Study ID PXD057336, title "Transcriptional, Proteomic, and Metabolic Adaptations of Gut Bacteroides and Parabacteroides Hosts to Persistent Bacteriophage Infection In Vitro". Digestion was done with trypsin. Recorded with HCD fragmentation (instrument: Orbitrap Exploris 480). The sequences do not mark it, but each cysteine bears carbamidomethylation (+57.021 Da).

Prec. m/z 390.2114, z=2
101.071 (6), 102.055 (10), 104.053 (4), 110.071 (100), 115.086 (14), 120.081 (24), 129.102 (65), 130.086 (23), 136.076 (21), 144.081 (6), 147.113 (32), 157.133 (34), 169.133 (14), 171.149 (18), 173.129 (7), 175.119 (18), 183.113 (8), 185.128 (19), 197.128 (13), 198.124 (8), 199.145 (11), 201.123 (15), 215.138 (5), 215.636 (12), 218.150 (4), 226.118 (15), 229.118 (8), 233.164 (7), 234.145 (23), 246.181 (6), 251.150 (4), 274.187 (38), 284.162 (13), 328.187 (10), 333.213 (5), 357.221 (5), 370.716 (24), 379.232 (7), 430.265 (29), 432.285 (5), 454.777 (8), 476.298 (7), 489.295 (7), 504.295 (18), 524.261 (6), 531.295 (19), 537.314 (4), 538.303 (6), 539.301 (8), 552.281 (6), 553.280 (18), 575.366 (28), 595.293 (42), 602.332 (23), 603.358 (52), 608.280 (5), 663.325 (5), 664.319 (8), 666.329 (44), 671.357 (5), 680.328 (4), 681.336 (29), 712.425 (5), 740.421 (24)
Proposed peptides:
* LAAMM[Oxidation]VK	0.55
* LAAM[Oxidation]MVK	0.45
The peaks do not settle the modification site.
Marked peaks (top candidate):
mz,ion
104.053,immonium M
129.102,y1-H2O+
130.086,y1-NH3+
147.113,y1+
157.133,a2+
185.128,b2+
246.181,y2+
524.261,y4+
531.295,y5-CH4SO+
595.293,y5+
602.332,y6-CH4SO+
666.329,y6+
Looks chimeric with: RISFVHPVSK (3+), giving y2+ 234.145, y3+ 333.213, b3+ 357.221, y4+ 430.265, b4+ 504.295, b5+ 603.358, b6+ 740.421